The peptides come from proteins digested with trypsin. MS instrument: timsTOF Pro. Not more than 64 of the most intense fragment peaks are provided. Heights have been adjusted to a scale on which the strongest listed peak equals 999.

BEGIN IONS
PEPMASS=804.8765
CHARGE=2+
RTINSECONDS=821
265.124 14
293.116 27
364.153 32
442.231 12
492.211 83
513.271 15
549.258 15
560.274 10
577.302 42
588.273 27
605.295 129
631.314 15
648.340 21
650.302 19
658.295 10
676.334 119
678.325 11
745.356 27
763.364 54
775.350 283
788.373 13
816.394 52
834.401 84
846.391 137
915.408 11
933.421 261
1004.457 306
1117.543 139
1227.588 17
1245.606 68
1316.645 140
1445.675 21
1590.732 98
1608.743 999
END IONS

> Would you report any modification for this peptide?
Yes. What should be reported: deamidation on Q2.

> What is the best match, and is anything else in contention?
YQ[Deamidated]AQLASAPEGSEEK (prob. 0.98)

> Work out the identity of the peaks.
549.258 y5, 775.350 y7, 846.391 y8, 933.421 y9, 1004.457 y10, 1117.543 y11, 1245.606 y12, 1316.645 y13, 1445.675 y14, 293.116 b2, 364.153 b3, 492.211 b4, 605.295 b5, 676.334 b6, 763.364 b7, 834.401 b8, 915.408 y9-H2O, 1227.588 y12-H2O, 650.302 y13-NH3^2, 588.273 b5-NH3, 745.356 b7-H2O, 816.394 b8-H2O, 265.124 a2, 577.302 a5, 648.340 a6, 1608.743 prec, 442.231 internal Q[Deamidated]AQL

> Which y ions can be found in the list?
y5, y7, y8, y9, y10, y11, y12, y13 and y14.

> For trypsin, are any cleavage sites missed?
Missed cleavages: none.